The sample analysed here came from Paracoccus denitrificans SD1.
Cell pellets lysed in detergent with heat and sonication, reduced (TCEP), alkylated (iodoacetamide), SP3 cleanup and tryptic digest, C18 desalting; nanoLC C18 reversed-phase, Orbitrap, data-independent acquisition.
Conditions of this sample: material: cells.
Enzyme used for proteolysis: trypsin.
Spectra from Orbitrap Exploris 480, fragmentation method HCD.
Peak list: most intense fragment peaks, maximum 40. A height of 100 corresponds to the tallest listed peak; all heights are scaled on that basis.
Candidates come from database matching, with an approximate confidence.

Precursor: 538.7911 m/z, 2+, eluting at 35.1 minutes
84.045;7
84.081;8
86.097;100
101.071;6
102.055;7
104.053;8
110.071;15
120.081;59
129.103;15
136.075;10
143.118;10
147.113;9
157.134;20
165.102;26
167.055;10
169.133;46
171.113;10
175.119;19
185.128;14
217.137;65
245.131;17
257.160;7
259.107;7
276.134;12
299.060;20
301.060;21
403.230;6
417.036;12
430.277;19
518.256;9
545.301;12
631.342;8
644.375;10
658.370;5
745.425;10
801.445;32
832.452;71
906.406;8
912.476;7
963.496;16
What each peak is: {"immonium L/I": 86.097, "immonium M": 104.053, "y1": 175.119, "a2": 217.137, "b2": 245.131, "y2-NH3": 257.160, "y4": 430.277, "y5": 545.301, "y6": 644.375, "y7": 745.425, "y8": 832.452, "y9": 963.496}
Rank 1: IMSTVDGVVR (firm)
Elemental formula: C45H81N13O15S
Precursor error: -1.8 ppm
Explained intensity: 46%
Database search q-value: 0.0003
Protein's organism: Paracoccus denitrificans